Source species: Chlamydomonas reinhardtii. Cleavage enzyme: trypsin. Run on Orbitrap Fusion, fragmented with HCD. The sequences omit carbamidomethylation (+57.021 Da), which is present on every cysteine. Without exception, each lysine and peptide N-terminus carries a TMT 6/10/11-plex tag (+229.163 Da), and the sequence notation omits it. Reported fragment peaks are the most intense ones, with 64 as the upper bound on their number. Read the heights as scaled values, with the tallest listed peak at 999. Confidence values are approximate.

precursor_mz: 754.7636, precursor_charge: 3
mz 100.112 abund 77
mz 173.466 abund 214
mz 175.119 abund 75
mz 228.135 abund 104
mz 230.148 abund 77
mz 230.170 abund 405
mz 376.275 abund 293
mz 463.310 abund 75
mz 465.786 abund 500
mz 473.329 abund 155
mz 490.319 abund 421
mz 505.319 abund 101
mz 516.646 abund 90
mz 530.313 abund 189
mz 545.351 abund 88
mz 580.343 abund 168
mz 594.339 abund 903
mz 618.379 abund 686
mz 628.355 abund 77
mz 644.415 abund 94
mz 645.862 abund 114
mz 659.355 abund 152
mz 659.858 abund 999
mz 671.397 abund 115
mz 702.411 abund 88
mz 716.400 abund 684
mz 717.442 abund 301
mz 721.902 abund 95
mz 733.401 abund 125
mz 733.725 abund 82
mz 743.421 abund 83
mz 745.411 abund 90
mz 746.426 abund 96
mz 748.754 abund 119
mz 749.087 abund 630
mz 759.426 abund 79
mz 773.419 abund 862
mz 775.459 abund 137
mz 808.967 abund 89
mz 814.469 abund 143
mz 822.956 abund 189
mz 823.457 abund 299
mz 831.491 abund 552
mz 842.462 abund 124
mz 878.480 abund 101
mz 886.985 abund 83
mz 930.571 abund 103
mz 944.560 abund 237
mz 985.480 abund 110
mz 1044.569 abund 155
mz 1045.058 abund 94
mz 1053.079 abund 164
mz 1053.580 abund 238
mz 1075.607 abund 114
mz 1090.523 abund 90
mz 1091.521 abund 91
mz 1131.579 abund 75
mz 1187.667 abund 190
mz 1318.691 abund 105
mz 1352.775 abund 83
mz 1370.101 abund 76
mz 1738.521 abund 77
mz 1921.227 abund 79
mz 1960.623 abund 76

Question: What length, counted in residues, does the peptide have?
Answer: 13 residues in total.

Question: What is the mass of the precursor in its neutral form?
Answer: 2261.269 Da, obtained as 3 × (m/z − 1.00728).

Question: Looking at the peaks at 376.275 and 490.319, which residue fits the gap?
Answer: The peaks are 114.044 apart, matching asparagine (N) with residue mass 114.043.

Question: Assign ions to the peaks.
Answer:
int(LN)	228.135
tag ion	230.170
y1	376.275
b4²⁺	465.786
y2	490.319
b5²⁺	530.313
b6²⁺	594.339
y3	618.379
b7²⁺	659.858
b8²⁺	716.400
y4	717.442
p-H2O³⁺	748.754
p-NH3³⁺	749.087
b9²⁺	773.419
y5-NH3	814.469
b10²⁺	822.956
b10²⁺ iso1	823.457
y5	831.491
b11-NH3²⁺	878.480
b11²⁺	886.985
b4	930.571
y6	944.560
y7	1075.607
b6	1187.667
b7	1318.691

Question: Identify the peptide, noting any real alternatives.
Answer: KEVDEQMLNVQNK [firm, 99%]

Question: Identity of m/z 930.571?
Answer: What appears at m/z 930.571 is b4, namely the first 4 residues (KEVD), charge 1+.

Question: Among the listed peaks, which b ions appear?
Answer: b4, b5, b6, b7, b8, b9, b10 and b11.

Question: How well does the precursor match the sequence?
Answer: Expected m/z 754.7625; deviation +1.4 ppm.